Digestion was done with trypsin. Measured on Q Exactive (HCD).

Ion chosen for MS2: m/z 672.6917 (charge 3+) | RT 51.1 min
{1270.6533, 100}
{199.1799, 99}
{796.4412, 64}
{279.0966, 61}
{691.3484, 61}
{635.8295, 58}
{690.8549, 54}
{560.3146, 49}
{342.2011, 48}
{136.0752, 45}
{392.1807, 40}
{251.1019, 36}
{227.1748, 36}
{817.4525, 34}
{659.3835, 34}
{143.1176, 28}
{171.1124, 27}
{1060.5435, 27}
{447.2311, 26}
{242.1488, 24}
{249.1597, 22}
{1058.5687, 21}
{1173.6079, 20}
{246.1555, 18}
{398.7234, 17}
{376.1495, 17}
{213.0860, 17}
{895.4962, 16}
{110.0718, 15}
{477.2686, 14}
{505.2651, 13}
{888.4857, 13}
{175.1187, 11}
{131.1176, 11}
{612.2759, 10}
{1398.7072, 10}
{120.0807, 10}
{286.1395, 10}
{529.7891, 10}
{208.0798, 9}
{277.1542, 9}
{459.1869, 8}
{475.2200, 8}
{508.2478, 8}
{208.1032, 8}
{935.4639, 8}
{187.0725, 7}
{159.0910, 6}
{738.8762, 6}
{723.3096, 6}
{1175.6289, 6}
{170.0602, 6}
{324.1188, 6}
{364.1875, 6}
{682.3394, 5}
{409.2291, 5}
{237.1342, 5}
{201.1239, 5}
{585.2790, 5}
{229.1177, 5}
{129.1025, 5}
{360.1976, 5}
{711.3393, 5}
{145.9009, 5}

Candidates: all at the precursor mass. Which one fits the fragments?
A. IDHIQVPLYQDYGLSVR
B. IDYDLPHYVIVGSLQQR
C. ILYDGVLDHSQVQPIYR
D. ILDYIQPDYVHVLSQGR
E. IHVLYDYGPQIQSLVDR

Choice D (ILDYIQPDYVHVLSQGR). Number of matched b and y ions: 2 for A, 3 for B, 3 for C, 16 for D and 1 for E.

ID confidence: 0.99
Marked peaks: 110.0718: imm. H, 136.0752: imm. Y, 175.1187: y1, 199.1799: a2, 201.1239: internal-LS, 213.0860: internal-PD, 227.1748: b2, 229.1177: internal-LD, 237.1342: internal-VH, 242.1488: internal-IQ, 249.1597: internal-YI-CO, 251.1019: internal-DY-CO, 277.1542: internal-YI, 279.0966: internal-DY, 342.2011: b3, 360.1976: y3, 376.1495: internal-PDY, 392.1807: internal-LDY, 398.7234: y7 2+, 447.2311: y4, 475.2200: internal-PDYV, 477.2686: a4, 505.2651: b4, 529.7891: y9 2+, 560.3146: y5, 612.2759: internal-PDYVH, 635.8295: y11 2+, 659.3835: y6, 690.8549: y12-H2O 2+, 691.3484: y12-NH3 2+, 796.4412: y7, 1058.5687: y9, 1173.6079: y10, 1270.6533: y11, 1398.7072: y12